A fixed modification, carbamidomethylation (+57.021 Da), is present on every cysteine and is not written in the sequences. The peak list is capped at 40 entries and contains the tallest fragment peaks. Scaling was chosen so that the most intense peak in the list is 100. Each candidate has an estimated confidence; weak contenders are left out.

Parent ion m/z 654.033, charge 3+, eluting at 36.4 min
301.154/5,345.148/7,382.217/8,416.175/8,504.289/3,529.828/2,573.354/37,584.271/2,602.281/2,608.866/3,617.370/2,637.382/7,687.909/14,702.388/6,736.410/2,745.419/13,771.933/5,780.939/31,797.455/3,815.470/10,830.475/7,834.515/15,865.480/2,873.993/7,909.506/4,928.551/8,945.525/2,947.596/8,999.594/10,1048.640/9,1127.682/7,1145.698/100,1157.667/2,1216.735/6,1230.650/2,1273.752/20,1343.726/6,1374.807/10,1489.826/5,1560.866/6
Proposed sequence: AAASVADTGAPTIFDKIIAK
Assignment confidence: 0.99
Modifications: none | Monoisotopic mass: 1959.0677 Da | Explained intensity: 81% | Bonds covered: 12 of 19 | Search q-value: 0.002 | Residues the ladder does not order: F14-K20
Fragment ions:
301.154/5 (b4),345.148/7 (?),382.217/8 (?),416.175/8 (?),504.289/3 (?),529.828/2 (?),573.354/37 (y10^2),584.271/2 (?),602.281/2 (?),608.866/3 (y11^2),617.370/2 (?),637.382/7 (y12^2),687.909/14 (y13^2),702.388/6 (int PTIFDK),736.410/2 (y14-18^2),745.419/13 (y14^2),771.933/5 (y15-18^2),780.939/31 (y15^2),797.455/3 (?),815.470/10 (?),830.475/7 (y16^2),834.515/15 (y7),865.480/2 (y17-17^2),873.993/7 (y17^2),909.506/4 (y18^2),928.551/8 (?),945.525/2 (?),947.596/8 (y8),999.594/10 (?),1048.640/9 (y9),1127.682/7 (y10-18),1145.698/100 (y10),1157.667/2 (?),1216.735/6 (y11),1230.650/2 (?),1273.752/20 (y12),1343.726/6 (?),1374.807/10 (y13),1489.826/5 (y14),1560.866/6 (y15)

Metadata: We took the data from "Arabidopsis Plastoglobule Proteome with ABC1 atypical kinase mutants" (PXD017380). The material is from Arabidopsis thaliana. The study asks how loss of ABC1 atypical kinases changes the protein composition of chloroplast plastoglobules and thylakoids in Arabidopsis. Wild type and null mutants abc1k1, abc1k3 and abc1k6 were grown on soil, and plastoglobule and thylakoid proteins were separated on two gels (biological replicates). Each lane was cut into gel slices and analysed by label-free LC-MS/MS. Experimental condition: strain: Col-0; time: 2.5 weeks growth; medium: soil, 16 hour photoperiod. The sample was digested using trypsin. Measured on Q Exactive.